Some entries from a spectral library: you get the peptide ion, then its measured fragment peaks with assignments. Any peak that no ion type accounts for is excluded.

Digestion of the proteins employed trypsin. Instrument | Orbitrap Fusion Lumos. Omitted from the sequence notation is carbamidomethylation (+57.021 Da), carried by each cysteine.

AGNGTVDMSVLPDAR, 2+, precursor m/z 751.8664
> 129.065: 35 (b2)
> 159.076: 22 (int GT)
> 172.071: 31 (int GN)
> 175.119: 110 (y1)
> 213.086: 25 (int PD)
> 229.129: 26 (y2-NH3)
> 243.108: 36 (b3)
> 246.156: 829 (y2)
> 255.109: 91 (int NGT-H2O)
> 273.118: 34 (int NGT)
> 300.130: 79 (b4)
> 361.183: 31 (y3)
> 383.165: 98 (b5-H2O)
> 384.147: 69 (b5-NH3)
> 441.207: 126 (y4-NH3)
> 458.235: 520 (y4)
> 482.236: 73 (b6-H2O)
> 500.246: 25 (b6)
> 571.320: 311 (y5)
> 597.259: 70 (b7-H2O)
> 670.389: 174 (y6)
> 757.419: 534 (y7)
> 888.460: 540 (y8)
> 985.475: 33 (y9-H2O)
> 986.475: 34 (y9-H2O isotope)
> 1003.485: 999 (y9)
> 1102.556: 551 (y10)
> 1203.602: 129 (y11)
> 1260.630: 73 (y12)
Estimated probability: 0.99

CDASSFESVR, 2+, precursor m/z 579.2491
> 102.054: 51 (imm(E))
> 133.043: 367 (a1)
> 175.119: 200 (y1)
> 248.070: 135 (a2)
> 276.064: 790 (b2)
> 277.116: 104 (int FE)
> 347.101: 355 (b3)
> 361.220: 162 (y3)
> 490.262: 153 (y4)
> 637.330: 298 (y5)
> 724.361: 680 (y6)
> 793.382: 50 (y7-H2O)
> 811.393: 935 (y7)
> 864.415: 89 (y8-H2O)
> 882.429: 999 (y8)
> 997.455: 362 (y9)
Estimated probability: 0.99

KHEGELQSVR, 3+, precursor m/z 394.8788
> 101.071: 123 (imm(Q))
> 102.054: 105 (imm(E))
> 110.071: 275 (imm(H))
> 158.092: 115 (y1-NH3)
> 175.119: 483 (y1)
> 236.137: 74 (y4-H2O²⁺)
> 249.134: 94 (b2-NH3)
> 257.161: 75 (y2-NH3)
> 266.160: 145 (b2)
> 274.186: 115 (y2)
> 361.220: 999 (y3)
> 377.191: 158 (b3-H2O)
> 452.221: 61 (b4)
> 453.172: 187 (int HEGE)
> 471.267: 137 (y4-H2O)
> 472.251: 775 (y4-NH3)
> 489.276: 613 (y4)
> 553.273: 212 (a5)
> 563.257: 167 (b5-H2O)
> 564.245: 105 (b5-NH3)
> 581.268: 392 (b5)
> 602.363: 123 (y5)
> 666.355: 160 (a6)
> 676.339: 80 (b6-H2O)
> 694.349: 75 (b6)
Estimated probability: 0.99

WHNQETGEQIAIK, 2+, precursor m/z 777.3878
> 101.071: 63 (imm(Q))
> 110.071: 134 (imm(H))
> 129.102: 128 (y1-H2O)
> 130.086: 115 (y1-NH3)
> 147.113: 281 (y1)
> 159.091: 170 (imm(W))
> 252.109: 65 (int HN)
> 258.108: 108 (int QE)
> 260.196: 239 (y2)
> 296.150: 124 (a2)
> 315.129: 54 (int GEQ)
> 324.145: 999 (b2)
> 331.233: 213 (y3)
> 416.176: 51 (int QETG)
> 438.188: 145 (b3)
> 444.317: 89 (y4)
> 491.703: 50 (b8²⁺)
> 566.245: 63 (b4)
> 572.380: 72 (y5)
> 695.282: 90 (b5)
> 758.442: 73 (y7)
> 796.329: 90 (b6)
> 859.488: 171 (y8)
> 965.374: 131 (b8-NH3)
> 982.399: 160 (b8)
> 988.528: 136 (y9)
> 1092.441: 108 (b9-H2O)
> 1093.428: 185 (b9-NH3)
> 1099.570: 60 (y10-NH3)
> 1110.457: 397 (b9)
> 1116.590: 97 (y10)
> 1206.514: 89 (b10-NH3)
> 1213.614: 58 (y11-NH3)
> 1230.631: 473 (y11)
> 1277.556: 86 (b11-NH3)
> 1294.572: 79 (b11)
> 1367.689: 370 (y12)
Estimated probability: 0.99

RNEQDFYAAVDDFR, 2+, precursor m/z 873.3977
> 112.086: 15 (imm(R-NH3))
> 120.081: 39 (imm(F))
> 136.075: 17 (imm(Y))
> 157.108: 28 (y1-H2O)
> 158.092: 23 (y1-NH3)
> 175.119: 86 (y1)
> 235.107: 13 (int YA)
> 254.124: 15 (b2-NH3)
> 305.160: 43 (y2-NH3)
> 322.187: 652 (y2)
> 372.199: 17 (a3)
> 400.193: 36 (b3)
> 437.213: 98 (y3)
> 512.726: 13 (b8²⁺)
> 528.249: 14 (b4)
> 535.213: 13 (y4-NH3)
> 626.251: 57 (b5-NH3)
> 643.278: 193 (b5)
> 722.348: 12 (y6)
> 790.343: 30 (b6)
> 793.378: 20 (y7)
> 864.392: 15 (parent-H2O²⁺)
> 925.412: 18 (a7)
> 936.392: 17 (b7-NH3)
> 953.415: 25 (b7)
> 956.447: 26 (y8)
> 996.454: 18 (a8)
> 1007.422: 12 (b8-NH3)
> 1024.440: 27 (b8)
> 1067.492: 22 (a9)
> 1095.489: 46 (b9)
> 1103.513: 133 (y9)
> 1166.554: 23 (a10)
> 1194.554: 26 (b10)
> 1218.530: 11 (y10)
> 1309.576: 112 (b11)
> 1346.597: 29 (y11)
> 1407.578: 57 (b12-NH3)
> 1424.605: 283 (b12)
> 1589.685: 23 (y13)
> 1745.781: 999 (parent)
Estimated probability: 0.99